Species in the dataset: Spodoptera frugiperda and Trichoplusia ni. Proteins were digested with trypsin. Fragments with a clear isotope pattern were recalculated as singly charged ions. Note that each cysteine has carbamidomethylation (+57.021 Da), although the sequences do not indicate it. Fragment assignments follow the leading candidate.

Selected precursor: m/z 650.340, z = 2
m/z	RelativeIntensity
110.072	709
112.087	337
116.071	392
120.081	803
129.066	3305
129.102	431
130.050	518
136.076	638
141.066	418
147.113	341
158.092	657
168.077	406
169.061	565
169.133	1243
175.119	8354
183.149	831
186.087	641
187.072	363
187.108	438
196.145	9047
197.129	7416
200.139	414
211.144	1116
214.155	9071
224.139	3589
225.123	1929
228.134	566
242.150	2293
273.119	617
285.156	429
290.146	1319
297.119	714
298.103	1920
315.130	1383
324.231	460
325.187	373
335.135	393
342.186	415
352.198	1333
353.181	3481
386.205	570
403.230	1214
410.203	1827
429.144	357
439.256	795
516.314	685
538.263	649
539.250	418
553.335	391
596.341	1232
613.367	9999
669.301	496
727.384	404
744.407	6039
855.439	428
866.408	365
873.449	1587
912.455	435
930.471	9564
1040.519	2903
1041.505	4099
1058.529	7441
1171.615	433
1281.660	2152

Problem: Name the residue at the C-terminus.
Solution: Arginine, i.e. R.

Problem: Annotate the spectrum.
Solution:
| m/z | ion |
|---|---|
| 175.12 | y(1) +R |
| 290.15 | y(2) +D |
| 403.23 | y(3) +L |
| 516.31 | y(4) +L |
| 613.37 | y(5) +P |
| 744.41 | y(6) +M |
| 873.45 | y(7) +E |
| 930.47 | y(8) +G |
| 1058.53 | y(9) +Q |
| 1171.62 | y(10) +I |
| 242.15 | b(2) +QI |
| 158.09 | y(1)-NH3 |
| 273.12 | y(2)-NH3 |
| 386.21 | y(3)-NH3 |
| 596.34 | y(5)-NH3 |
| 727.38 | y(6)-NH3 |
| 855.44 | y(7)-H2O |
| 912.46 | y(8)-H2O |
| 1040.52 | y(9)-H2O |
| 1041.51 | y(9)-NH3 |
| 224.14 | b(2)-H2O |
| 225.12 | b(2)-NH3 |
| 352.20 | b(3)-H2O |
| 353.18 | b(3)-NH3 |
| 410.20 | b(4)-NH3 |
| 538.26 | b(5)-H2O |
| 539.25 | b(5)-NH3 |
| 669.30 | b(6)-H2O |
| 214.16 | a(2) |
| 169.06 | int(GE-H2O) |
| 183.15 | int(PL-CO) |
| 186.09 | int(QG) |
| 187.07 | int(GE) |
| 211.14 | int(PL) |
| 297.12 | int(QGE-H2O) |
| 315.13 | int(QGE) |
| 342.19 | int(MPL) |
| 439.26 | int(PLLD) |
| 112.09 | immonium R-NH3 |

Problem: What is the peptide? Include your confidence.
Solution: QIQGEMPLLDR
Chance of being right: 99%

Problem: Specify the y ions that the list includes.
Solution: y1, y2, y3, y4, y5, y6, y7, y8, y9 and y10.

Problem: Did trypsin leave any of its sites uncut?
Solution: None.

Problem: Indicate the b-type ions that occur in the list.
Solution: b2.